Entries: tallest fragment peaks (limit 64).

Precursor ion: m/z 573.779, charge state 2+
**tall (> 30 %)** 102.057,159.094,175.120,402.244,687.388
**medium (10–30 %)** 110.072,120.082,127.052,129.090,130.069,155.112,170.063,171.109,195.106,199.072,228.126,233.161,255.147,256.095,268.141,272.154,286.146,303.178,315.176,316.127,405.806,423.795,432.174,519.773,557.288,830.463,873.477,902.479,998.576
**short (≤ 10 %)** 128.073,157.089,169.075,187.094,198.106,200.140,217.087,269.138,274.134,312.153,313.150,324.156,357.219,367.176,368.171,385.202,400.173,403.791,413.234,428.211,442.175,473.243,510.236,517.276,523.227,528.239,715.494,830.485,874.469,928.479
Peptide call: GSEWLGDVQR - 99%
PTMs: none
Chemical formula: C49H75N15O17
Bond coverage: 5 of 9
Protein: Tubulin-like protein (Cgl2723, Q8NM57)
Residues: 465-474
Order not fixed by the main ion series: G1-W4, L5-G6
Fragment annotation:
- imm W, 159.094
- y1, 175.120
- y3, 402.244
- y6, 687.388
- imm E, 102.057
- b2-18, 127.052
- b3-18, 256.095
- y2, 303.178
- y4, 517.276
- b4-18, 442.175

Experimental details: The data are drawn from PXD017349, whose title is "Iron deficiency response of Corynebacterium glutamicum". The sample analysed here came from Corynebacterium glutamicum ATCC 13032. Experimental condition: strain: ATCC 13032; genotype: wild type; material: cells; medium: glucose minimal medium; time: late exponential phase; treatment: regular iron; dose: 36 µM iron. Enzymatic digestion was performed using trypsin. Tandem mass spectra were obtained on TripleTOF 6600.